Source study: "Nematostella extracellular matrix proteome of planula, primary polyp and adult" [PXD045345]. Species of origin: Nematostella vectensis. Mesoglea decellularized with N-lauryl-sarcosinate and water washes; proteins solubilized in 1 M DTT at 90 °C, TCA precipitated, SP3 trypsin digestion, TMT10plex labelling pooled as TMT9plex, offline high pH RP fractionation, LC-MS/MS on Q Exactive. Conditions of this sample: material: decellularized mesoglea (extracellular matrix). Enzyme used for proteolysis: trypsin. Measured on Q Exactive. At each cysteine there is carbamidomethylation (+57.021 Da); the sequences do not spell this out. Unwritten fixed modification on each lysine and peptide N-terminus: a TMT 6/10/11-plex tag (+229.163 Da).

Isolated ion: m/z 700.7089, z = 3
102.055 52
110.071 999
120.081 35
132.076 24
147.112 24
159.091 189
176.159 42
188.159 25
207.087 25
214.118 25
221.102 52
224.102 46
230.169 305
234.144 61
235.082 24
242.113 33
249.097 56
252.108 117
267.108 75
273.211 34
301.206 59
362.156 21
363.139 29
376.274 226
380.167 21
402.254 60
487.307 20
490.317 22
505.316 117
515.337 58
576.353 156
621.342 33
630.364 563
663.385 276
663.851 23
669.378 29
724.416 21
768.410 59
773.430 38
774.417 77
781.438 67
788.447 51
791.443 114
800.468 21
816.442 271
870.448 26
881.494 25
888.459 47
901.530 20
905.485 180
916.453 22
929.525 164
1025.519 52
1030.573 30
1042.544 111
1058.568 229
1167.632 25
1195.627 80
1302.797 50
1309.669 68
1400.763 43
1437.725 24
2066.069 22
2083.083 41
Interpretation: ATLDWLEHNQSAEK
Probability correct: 99%
Could also be: none close
Molecular formula: C87[13C]8H148N22[15N]2O29 | Calculated monoisotopic mass: 2099.1053 Da | Precursor mass error: -0.2 ppm | Explained intensity: 84% | Cleavages seen: 13 of 13 | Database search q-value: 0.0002 | Species: Nematostella vectensis | Observed mass: 2099.105 Da
Interpreted peaks:
102.055 52 immonium E
110.071 999 immonium H
120.081 35 ?
132.076 24 ?
147.112 24 ?
159.091 189 immonium W
176.159 42 ?
188.159 25 ?
207.087 25 ?
214.118 25 ?
221.102 52 ?
224.102 46 ?
230.169 305 cleaved tag
234.144 61 ?
235.082 24 ?
242.113 33 ?
249.097 56 EH-H2O internal
252.108 117 HN internal
267.108 75 EH internal
273.211 34 a1
301.206 59 b1
362.156 21 ?
363.139 29 ?
376.274 226 y1
380.167 21 HNQ internal
402.254 60 b2
487.307 20 y2-H2O
490.317 22 ?
505.316 117 y2
515.337 58 b3
576.353 156 y3
621.342 33 ?
630.364 563 b4
663.385 276 y4
663.851 23 ?
669.378 29 ?
724.416 21 ?
768.410 59 ?
773.430 38 y5-H2O
774.417 77 y5-NH3
781.438 67 ?
788.447 51 a5
791.443 114 y5
800.468 21 ?
816.442 271 b5
870.448 26 ?
881.494 25 ?
888.459 47 y6-NH3
901.530 20 a6
905.485 180 y6
916.453 22 ?
929.525 164 b6
1025.519 52 y7-NH3
1030.573 30 a7
1042.544 111 y7
1058.568 229 b7
1167.632 25 a8
1195.627 80 b8
1302.797 50 ?
1309.669 68 b9
1400.763 43 ?
1437.725 24 b10
2066.069 22 ?
2083.083 41 ?